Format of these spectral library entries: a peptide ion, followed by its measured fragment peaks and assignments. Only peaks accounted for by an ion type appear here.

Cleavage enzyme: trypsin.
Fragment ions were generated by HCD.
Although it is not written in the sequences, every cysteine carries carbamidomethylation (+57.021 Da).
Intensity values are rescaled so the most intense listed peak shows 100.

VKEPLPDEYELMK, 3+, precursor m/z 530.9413
147.113 58 y1
185.092 25 int(PD-28)
213.086 86 int(PD)
228.170 44 b2
245.076 21 int(DE)
278.152 43 y2
293.113 34 int(EY)
342.129 45 int(PDE)
357.213 54 b3
391.236 49 y3
406.200 28 int(YEL)
454.266 39 b4
468.283 40 int(KEPL)
512.737 84 y8^2
520.279 45 y4
537.184 21 int(DEYE)
567.352 44 b5
634.236 35 int(PDEYE)
683.341 55 y5
747.316 30 int(PDEYEL)
812.383 54 y6
927.410 95 y7
1024.464 100 y8
Posterior probability: 99%

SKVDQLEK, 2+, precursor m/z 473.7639
147.112 48 y1
198.123 11 b2-18
216.133 22 b2
258.145 19 y2-18
276.156 11 y2
315.202 12 b3
517.294 13 y4
632.325 46 y5
731.389 100 y6
Posterior probability: 99%

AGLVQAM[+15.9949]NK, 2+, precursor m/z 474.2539
147.113 100 y1
242.150 86 b3
261.154 21 y2
344.191 8 y3-64
415.231 25 y4-64
479.229 64 y4
543.292 27 y5-64
590.261 51 y5-17
607.286 73 y5
642.354 36 y6-64
706.356 69 y6
876.459 8 y8
Posterior probability: 99%

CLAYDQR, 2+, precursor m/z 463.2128
175.119 13 y1
246.127 100 a2
274.121 20 b2
286.151 8 y2-17
303.177 78 y2
345.156 12 b3
418.206 9 y3
581.270 26 y4
652.305 91 y5
765.386 16 y6
Posterior probability: 99%

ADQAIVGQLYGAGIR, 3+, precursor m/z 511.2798
157.133 5 int(AI-28)
175.119 15 y1
185.128 5 int(AI)
186.087 14 int(GQ)
187.072 8 b2
200.103 4 int(QA)
221.092 4 int(YG)
244.093 5 int(DQ)
271.176 8 y2-17
285.156 8 int(VGQ)
299.172 6 int(GQL)
313.188 5 int(QAI)
315.129 23 b3
328.198 5 y3-17
345.224 12 y3
386.166 30 b4
416.261 11 y4
473.283 100 y5
499.252 19 b5
598.322 9 b6
636.346 90 y6
749.429 28 y7
934.512 18 y9
1033.583 6 y10
Posterior probability: 99%

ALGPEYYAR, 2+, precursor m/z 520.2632
155.081 19 int(GP)
157.133 54 a2
175.119 13 y1
185.128 17 b2
199.107 7 int(PE-28)
227.103 7 int(PE)
246.156 7 y2
284.123 8 int(GPE)
399.692 29 y6^2
409.219 18 y3
419.194 5 y7-18^2
428.204 5 y7^2
572.283 45 y4
683.312 11 y5-18
701.324 43 y5
798.376 23 y6
838.375 7 y7-17
855.398 100 y7
Posterior probability: 99%